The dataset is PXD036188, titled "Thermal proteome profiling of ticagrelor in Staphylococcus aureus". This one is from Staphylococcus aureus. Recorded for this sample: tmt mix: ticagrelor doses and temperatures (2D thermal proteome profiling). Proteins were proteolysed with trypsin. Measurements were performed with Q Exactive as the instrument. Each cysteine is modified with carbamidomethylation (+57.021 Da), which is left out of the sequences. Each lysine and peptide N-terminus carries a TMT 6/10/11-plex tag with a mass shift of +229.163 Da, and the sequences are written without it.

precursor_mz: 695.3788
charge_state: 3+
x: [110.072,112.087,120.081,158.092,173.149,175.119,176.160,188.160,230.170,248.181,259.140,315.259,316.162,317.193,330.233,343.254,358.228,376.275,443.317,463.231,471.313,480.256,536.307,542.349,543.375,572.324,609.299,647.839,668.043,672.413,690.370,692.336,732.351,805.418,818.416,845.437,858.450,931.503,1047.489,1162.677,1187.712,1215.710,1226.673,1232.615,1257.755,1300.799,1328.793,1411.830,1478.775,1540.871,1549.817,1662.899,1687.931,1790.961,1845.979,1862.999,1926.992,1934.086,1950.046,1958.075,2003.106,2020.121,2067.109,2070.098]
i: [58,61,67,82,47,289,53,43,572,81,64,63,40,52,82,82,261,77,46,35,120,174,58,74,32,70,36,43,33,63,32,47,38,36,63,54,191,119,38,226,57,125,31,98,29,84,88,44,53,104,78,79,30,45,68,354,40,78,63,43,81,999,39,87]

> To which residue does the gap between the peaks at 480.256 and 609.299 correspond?
The interval measures 129.043 and matches glutamate (E), residue mass 129.043.

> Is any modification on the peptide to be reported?
Yes: oxidation on M9.

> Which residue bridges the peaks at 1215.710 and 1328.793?
Gap 113.083: leucine or isoleucine (L/I), residue mass 113.084.

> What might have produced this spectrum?
QIASNDKLM(ox)EFGTR
Estimated confidence: 0.99

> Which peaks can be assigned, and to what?
R-NH3 immonium: 112.09
F immonium: 120.08
y1-NH3: 158.09
y1: 175.12
intact tag: 230.17
y2-NH3: 259.14
y3-NH3: 316.16
a1: 330.23
b1: 358.23
a2: 443.32
y4-NH3: 463.23
b2: 471.31
y4: 480.26
b3: 542.35
y5: 609.30
y6-CH4SO: 692.34
y7-CH4SO: 805.42
b6: 858.45
y8-CH4SO: 1162.68
a7: 1187.71
b7: 1215.71
y8: 1226.67
a8: 1300.80
b8: 1328.79
b9-CH4SO: 1411.83
y11-CH4SO: 1478.78
b10-CH4SO: 1540.87
y12-CH4SO: 1549.82
y13-CH4SO: 1662.90
b11-CH4SO: 1687.93
b12-H2O: 1790.96

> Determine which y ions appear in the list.
y1, y4, y5 and y8.

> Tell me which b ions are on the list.
b1, b2, b3, b6, b7 and b8.

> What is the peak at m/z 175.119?
The m/z 175.119 peak is y1, meaning the last residue (R), charge 1+.